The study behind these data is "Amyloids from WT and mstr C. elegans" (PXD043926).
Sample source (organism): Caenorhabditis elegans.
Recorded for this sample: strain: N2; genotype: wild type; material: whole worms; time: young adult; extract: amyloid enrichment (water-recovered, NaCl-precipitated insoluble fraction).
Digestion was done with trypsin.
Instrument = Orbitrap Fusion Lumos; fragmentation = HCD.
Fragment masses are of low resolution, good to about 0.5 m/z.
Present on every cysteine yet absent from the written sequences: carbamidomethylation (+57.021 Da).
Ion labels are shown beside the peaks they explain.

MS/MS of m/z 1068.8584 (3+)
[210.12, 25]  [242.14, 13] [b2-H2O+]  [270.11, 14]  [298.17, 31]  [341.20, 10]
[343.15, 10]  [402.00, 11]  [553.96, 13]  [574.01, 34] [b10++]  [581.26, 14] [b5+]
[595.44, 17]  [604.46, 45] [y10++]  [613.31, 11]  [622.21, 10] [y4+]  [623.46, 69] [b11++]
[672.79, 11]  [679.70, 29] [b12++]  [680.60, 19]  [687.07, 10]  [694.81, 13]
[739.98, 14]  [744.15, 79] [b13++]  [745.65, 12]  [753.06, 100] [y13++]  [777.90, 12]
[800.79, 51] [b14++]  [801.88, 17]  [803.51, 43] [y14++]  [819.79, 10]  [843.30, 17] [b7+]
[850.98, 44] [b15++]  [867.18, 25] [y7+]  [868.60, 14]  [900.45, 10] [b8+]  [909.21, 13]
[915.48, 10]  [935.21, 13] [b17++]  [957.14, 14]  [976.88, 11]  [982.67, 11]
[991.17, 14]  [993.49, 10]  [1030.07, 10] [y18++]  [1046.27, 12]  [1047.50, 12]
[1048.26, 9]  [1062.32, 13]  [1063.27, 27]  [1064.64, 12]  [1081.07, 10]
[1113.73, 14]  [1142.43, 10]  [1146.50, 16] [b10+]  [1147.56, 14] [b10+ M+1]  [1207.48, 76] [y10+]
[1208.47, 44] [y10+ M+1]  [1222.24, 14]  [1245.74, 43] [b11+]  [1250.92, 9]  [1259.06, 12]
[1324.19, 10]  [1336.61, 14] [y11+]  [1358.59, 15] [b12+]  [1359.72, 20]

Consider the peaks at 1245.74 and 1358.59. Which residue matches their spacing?
The gap comes to 112.85. The residue that fits is leucine or isoleucine (L/I), residue mass 113.08.

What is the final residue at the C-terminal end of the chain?
R, arginine.

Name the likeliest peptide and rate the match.
1) MKAIHDFGFVVLQLTPAEPQDSGTWTCR 99%

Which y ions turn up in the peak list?
y4, y7, y10, y11, y13, y14 and y18.

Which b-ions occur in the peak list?
b5, b7, b8, b10, b11, b12, b13, b14, b15 and b17.

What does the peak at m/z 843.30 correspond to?
The peak at m/z 843.30 is assigned to b7+, which represents the first 7 residues (MKAIHDF), charge 1+.

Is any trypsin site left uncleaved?
Number missed: 1, directly after K2.